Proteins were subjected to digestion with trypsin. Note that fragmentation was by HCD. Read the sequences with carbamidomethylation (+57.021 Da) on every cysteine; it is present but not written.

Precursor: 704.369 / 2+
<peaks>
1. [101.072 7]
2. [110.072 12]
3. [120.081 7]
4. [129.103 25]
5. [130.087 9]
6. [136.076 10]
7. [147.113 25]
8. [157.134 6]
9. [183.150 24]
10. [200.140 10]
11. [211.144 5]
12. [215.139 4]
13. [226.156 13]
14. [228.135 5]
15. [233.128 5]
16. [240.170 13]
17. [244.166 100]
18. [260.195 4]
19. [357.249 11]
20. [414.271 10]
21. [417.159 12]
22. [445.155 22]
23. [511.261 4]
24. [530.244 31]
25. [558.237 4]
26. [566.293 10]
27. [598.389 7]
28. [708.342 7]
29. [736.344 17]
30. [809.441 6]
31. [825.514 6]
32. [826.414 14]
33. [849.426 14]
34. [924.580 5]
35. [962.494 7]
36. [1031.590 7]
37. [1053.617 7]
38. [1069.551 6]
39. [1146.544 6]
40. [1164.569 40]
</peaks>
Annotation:
- y1 +K, 147.113
- y2 +P, 244.166
- b6, 736.344
- b7 +L, 849.426
- b10 +LSD, 1164.569
- y1-18, 129.103
- y1-17, 130.087
- y2-18, 226.156
- a6, 708.342
- internal LP-28, 183.150
- internal NL-28, 200.140
- internal LP, 211.144
- internal NL, 228.135
- immonium Q, 101.072
- immonium H, 110.072
- immonium Y, 136.076
Call: [Gln->pyro-Glu]-QNLPYHLLSDPK (99%)
Molecular formula: C65H98N16O19 | Theoretical neutral mass: 1406.7194 Da | Precursor neutral mass: 1406.723 Da